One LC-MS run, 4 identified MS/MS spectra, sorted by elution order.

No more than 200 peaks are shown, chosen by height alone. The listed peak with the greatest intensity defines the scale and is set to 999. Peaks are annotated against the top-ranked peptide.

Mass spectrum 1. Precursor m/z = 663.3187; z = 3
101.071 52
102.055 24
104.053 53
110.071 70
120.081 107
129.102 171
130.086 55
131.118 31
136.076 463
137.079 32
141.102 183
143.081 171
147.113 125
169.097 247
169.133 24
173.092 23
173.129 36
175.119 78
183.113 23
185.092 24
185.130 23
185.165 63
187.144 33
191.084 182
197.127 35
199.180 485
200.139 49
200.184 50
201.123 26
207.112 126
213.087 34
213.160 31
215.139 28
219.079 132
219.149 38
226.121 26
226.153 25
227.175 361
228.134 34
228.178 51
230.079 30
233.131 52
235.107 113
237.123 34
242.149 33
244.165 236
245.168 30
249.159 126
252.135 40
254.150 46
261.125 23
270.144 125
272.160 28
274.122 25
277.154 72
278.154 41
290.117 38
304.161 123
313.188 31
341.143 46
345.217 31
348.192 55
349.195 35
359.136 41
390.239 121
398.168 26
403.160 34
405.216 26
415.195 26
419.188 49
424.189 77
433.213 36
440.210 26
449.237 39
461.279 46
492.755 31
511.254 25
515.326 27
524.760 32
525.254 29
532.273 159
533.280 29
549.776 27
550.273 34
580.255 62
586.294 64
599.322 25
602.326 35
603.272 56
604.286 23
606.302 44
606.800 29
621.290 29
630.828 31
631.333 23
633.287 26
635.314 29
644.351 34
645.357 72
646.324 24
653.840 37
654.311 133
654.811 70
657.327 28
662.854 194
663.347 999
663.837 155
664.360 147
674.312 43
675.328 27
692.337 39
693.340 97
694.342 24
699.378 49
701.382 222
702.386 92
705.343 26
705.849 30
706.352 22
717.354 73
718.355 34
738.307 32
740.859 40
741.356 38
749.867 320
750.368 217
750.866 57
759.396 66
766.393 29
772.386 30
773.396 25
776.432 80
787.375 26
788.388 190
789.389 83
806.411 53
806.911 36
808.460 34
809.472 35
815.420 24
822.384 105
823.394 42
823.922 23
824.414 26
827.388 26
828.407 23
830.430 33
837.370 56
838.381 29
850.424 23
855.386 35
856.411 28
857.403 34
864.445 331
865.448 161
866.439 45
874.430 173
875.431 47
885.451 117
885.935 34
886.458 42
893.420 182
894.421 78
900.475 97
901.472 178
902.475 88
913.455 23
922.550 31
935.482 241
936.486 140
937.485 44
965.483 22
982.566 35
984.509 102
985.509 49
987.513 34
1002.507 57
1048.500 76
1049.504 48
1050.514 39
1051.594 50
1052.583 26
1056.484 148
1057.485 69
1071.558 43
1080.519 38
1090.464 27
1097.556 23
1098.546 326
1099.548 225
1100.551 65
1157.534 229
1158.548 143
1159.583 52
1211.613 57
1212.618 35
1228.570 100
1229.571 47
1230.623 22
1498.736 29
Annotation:
101.07  imm(Q)
104.05  imm(M)
110.07  imm(H)
129.10  y1-H2O
130.09  y1-NH3
147.11  y1
173.09  y3-NH3²⁺
191.08  a2
219.08  b2
290.12  b3
359.14  b4-H2O
449.24  y4
586.29  y5
635.31  y11-NH3²⁺
692.34  y12-H2O²⁺
699.38  y6
740.86  y13-H2O²⁺
741.36  y13-H2O²⁺ iso1
749.87  y13²⁺
750.37  y13²⁺ iso1
750.87  y13²⁺ iso2
806.41  y14²⁺
806.91  y14²⁺ iso1
885.45  y7
886.46  y7 iso1
1071.56  y9
1498.74  y13
Proposed peptide: SMASLPDQSSVWLHSNTK
How sure: 0.90
Next best: nothing close
Apparently also in the isolation window: AGLTTEKEATIDNIIDER (3+, m/z 663.68): y1 175.12, b3 242.15, y2 304.16, y3 419.19, y4 532.27, y5 645.36, b7 701.38, y6 759.40, b8 830.43, y7 874.43, y8 987.51, b10 1002.51, b12 1230.62

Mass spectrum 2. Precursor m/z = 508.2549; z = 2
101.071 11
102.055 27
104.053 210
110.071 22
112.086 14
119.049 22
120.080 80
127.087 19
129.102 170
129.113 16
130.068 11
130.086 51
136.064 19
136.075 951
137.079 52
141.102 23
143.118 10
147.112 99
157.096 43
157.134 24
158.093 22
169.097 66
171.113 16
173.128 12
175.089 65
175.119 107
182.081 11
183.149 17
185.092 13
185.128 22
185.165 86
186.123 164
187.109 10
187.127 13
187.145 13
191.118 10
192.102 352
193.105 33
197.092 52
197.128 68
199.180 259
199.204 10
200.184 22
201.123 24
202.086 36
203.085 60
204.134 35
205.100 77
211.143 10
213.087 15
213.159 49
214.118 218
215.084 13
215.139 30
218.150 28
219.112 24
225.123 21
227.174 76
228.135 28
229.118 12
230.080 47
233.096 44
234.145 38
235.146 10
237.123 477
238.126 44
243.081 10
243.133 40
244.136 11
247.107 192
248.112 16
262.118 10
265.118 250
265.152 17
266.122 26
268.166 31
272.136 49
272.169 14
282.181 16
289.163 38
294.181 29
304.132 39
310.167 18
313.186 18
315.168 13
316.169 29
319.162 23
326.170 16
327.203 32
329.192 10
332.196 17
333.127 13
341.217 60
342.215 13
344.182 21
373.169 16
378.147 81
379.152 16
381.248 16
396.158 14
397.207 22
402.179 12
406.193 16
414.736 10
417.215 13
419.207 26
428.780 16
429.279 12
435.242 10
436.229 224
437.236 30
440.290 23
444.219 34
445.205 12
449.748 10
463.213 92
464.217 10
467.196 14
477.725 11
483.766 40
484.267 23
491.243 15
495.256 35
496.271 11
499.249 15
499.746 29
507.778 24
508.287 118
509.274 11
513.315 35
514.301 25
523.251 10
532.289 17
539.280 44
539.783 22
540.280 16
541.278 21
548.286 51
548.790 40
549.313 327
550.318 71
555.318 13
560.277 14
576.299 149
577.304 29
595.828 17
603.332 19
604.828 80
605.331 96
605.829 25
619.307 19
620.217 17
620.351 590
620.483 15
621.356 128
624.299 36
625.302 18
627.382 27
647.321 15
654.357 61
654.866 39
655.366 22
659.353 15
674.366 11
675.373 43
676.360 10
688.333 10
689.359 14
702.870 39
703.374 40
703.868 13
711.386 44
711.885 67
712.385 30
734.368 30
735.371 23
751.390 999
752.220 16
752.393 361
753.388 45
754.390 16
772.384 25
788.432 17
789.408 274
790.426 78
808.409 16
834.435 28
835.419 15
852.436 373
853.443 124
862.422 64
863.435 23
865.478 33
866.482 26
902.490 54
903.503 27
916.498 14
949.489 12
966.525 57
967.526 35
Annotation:
104.05  imm(M)
112.09  imm(R-NH3)
120.08  imm(F)
129.11  imm(R)
136.08  imm(Y)
137.08  imm(Y) iso1
157.13  internal-AL-CO
158.09  y1-NH3
175.09  internal-MA-CO
175.12  y1
185.13  internal-AL
203.09  internal-MA
205.10  internal-TM-CO
215.08  internal-TM-H2O
233.10  internal-TM
237.12  a2
238.13  a2 iso1
247.11  b2-H2O
248.11  b2-H2O iso1
262.12  internal-FN
265.12  b2
266.12  b2 iso1
272.14  y2-NH3
289.16  y2
304.13  internal-TMA
316.17  internal-MAL
332.20  internal-ALF
378.15  b3-H2O
379.15  b3-H2O iso1
396.16  b3
417.22  internal-TMAL
419.21  y3-NH3
436.23  y3
437.24  y3 iso1
467.20  b4
499.25  p-H2O²⁺
499.75  p-NH3²⁺
532.29  y4-NH3
549.31  y4
550.32  y4 iso1
620.35  y5
621.36  y5 iso1
734.37  y6-NH3
735.37  y6-NH3 iso1
751.39  y6
752.39  y6 iso1
834.44  y7-H2O
835.42  y7-NH3
852.44  y7
853.44  y7 iso1
Proposed peptide: YTMALFNR
How sure: 0.99
Next best: nothing close
Apparently also in the isolation window: IINVLGSDGK (2+, m/z 508.29): y1 147.11, y2 204.13, b2 227.17, y3 319.16, b3 341.22, y4 406.19, y5 463.21, y6 576.30, y8 789.41, y9 902.49

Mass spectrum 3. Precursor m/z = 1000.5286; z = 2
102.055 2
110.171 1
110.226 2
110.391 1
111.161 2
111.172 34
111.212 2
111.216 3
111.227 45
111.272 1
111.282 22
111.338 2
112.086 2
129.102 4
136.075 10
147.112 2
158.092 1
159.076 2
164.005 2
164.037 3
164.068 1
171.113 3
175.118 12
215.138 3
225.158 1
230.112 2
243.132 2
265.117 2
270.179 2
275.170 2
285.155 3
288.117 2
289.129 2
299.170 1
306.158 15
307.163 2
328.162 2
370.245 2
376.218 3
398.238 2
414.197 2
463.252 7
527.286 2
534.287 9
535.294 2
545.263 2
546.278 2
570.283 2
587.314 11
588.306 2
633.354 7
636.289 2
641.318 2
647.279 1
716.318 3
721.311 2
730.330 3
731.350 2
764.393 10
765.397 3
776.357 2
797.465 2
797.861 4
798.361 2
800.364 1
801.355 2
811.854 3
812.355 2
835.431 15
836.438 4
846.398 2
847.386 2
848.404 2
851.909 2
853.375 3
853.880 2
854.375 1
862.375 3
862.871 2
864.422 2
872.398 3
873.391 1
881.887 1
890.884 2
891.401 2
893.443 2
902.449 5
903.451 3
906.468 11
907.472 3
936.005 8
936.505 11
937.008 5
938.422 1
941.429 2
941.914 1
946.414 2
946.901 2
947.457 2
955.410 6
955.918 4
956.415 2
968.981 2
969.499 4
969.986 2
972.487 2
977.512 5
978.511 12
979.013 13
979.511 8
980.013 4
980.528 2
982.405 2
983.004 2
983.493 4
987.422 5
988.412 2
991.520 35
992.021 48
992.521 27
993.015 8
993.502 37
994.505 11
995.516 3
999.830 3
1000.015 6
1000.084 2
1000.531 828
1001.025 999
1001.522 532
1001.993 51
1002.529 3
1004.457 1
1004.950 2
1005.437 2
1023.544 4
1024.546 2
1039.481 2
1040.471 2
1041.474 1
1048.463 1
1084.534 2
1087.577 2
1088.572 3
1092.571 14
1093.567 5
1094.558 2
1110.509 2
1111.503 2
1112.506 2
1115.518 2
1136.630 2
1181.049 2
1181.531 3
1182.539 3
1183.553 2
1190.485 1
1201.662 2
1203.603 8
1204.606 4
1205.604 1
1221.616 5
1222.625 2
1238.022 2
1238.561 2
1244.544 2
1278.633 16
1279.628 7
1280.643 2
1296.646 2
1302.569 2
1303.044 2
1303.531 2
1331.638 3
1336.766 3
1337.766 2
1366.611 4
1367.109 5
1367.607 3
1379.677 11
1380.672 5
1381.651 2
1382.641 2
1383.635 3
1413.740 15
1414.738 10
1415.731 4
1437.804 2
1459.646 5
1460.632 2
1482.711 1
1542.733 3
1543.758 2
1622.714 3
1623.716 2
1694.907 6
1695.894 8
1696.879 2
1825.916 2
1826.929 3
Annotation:
102.06  a1
112.09  imm(R-NH3)
158.09  y1-NH3
175.12  y1
215.14  a2
243.13  b2
289.13  y2-NH3
306.16  y2
307.16  y2 iso1
545.26  y9-NH3²⁺
570.28  b5-NH3
587.31  b5
647.28  y5-NH3
847.39  y7-NH3
864.42  y7
936.01  y16²⁺
936.51  y16²⁺ iso1
937.01  y16²⁺ iso2
977.51  y8
991.52  p-H2O²⁺
992.02  p-NH3²⁺
992.52  p-NH3²⁺ iso1
993.02  p-NH3²⁺ iso2
1000.53  p²⁺
1001.03  p²⁺ iso1
1001.52  p²⁺ iso2
1023.54  b9
1024.55  b9 iso1
1136.63  b10
1203.60  y10
1204.61  y10 iso1
1205.60  y10 iso2
1413.74  y12
1414.74  y12 iso1
1415.73  y12 iso2
1437.80  b13
1694.91  b15
1825.92  b16
1826.93  b16 iso1
Proposed peptide: ELTSRPLPEITVTQEMR
How sure: 0.99
Next best: nothing close
Apparently also in the isolation window: IGVGAENC(cam)ADKESGAYTGEVSAAMVASTGAK (3+, m/z 1001.13): y1 147.11, b2 171.11, b3 270.18, y3 275.17, y4 376.22, b5 398.24, y5 463.25, b6 527.29, y6 534.29, y7 633.35, y8 764.39, b8 801.36, y9 835.43, b9 872.40, y10 906.47, b10 987.42, y11 993.50, y12 1092.57, b11 1115.52, y13 1221.62, y14 1278.63, y15 1379.68, b15 1459.65, b16 1622.71

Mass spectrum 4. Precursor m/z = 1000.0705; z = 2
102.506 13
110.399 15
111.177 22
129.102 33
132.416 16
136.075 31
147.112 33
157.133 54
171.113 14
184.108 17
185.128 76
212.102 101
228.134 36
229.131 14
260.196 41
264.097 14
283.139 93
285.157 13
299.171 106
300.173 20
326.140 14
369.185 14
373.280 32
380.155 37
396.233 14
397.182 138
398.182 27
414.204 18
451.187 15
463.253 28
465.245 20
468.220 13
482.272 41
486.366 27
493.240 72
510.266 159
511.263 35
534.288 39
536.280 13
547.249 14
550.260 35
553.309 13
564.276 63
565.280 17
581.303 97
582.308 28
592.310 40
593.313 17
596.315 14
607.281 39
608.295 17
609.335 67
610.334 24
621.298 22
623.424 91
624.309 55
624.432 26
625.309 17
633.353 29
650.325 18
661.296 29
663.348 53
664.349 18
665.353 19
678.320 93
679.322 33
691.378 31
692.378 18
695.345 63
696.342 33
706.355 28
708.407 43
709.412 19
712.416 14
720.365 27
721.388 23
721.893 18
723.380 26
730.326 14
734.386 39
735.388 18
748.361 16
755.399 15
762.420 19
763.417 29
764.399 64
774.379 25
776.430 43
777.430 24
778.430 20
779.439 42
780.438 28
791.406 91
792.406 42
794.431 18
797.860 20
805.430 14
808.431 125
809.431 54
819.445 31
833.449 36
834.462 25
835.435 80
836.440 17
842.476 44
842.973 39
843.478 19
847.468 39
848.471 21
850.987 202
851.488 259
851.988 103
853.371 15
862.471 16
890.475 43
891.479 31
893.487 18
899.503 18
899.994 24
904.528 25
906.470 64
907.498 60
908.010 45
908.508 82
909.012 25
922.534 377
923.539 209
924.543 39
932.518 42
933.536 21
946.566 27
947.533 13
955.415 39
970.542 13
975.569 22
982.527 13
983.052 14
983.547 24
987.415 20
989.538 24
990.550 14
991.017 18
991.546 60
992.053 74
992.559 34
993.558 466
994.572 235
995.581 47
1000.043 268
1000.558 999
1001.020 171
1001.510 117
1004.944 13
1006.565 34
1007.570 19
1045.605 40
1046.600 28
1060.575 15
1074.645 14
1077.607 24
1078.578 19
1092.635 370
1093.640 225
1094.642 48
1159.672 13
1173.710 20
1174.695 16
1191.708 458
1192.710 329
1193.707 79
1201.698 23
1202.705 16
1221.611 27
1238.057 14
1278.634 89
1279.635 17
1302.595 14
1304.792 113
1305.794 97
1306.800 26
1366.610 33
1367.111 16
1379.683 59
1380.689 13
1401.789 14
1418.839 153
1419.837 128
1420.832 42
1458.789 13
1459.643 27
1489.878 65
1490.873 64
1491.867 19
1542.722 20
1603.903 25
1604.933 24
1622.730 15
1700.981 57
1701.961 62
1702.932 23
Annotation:
129.10  y1-H2O
147.11  y1
157.13  a2
171.11  internal-VA
184.11  internal-NP-CO
185.13  b2
212.10  internal-NP
228.13  internal-LN
260.20  y2
283.14  internal-PNA
299.17  b3
300.17  b3 iso1
373.28  y3
397.18  internal-NPNA
398.18  internal-NPNA iso1
482.27  a5
486.37  y4
493.24  b5-NH3
510.27  b5
550.26  internal-PSDHL
553.31  a6
564.28  b6-NH3
565.28  b6-NH3 iso1
581.30  b6
582.31  b6 iso1
609.34  internal-PNANIV
610.33  internal-PNANIV iso1
623.42  y5
624.43  y5 iso1
663.35  internal-PSDHLI
664.35  internal-PSDHLI iso1
678.32  b7-NH3
679.32  b7-NH3 iso1
695.35  b7
696.34  b7 iso1
780.44  a8
791.41  b8-NH3
792.41  b8-NH3 iso1
808.43  b8
809.43  b8 iso1
842.48  y16-NH3²⁺
842.97  y16-NH3²⁺ iso1
843.48  y16-NH3²⁺ iso2
850.99  y16²⁺
851.49  y16²⁺ iso1
851.99  y16²⁺ iso2
890.48  b9-NH3
891.48  b9-NH3 iso1
899.50  y17-NH3²⁺
904.53  y8-H2O
907.50  b9
922.53  y8
923.54  y8 iso1
924.54  y8 iso2
975.57  y9-H2O
989.54  b10-NH3
990.55  b10-NH3 iso1
991.55  p-NH3²⁺
992.05  p-NH3²⁺ iso1
992.56  p-NH3²⁺ iso2
1006.57  b10
1007.57  b10 iso1
1060.58  b11-NH3
1077.61  b11
1092.64  y10
1093.64  y10 iso1
1094.64  y10 iso2
1191.71  y11
1192.71  y11 iso1
1193.71  y11 iso2
1304.79  y12
1305.79  y12 iso1
1306.80  y12 iso2
1418.84  y13
1419.84  y13 iso1
1420.83  y13 iso2
1489.88  y14
1490.87  y14 iso1
1491.87  y14 iso2
1603.90  y15
1700.98  y16
Proposed peptide: ALNPNANIVVAPSDHLILK
How sure: 0.99
Next best: nothing close

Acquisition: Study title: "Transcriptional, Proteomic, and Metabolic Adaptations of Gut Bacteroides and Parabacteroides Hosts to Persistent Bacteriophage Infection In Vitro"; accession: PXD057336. Proteolysis: trypsin. MS/MS on Orbitrap Exploris 480, fragmentation by HCD.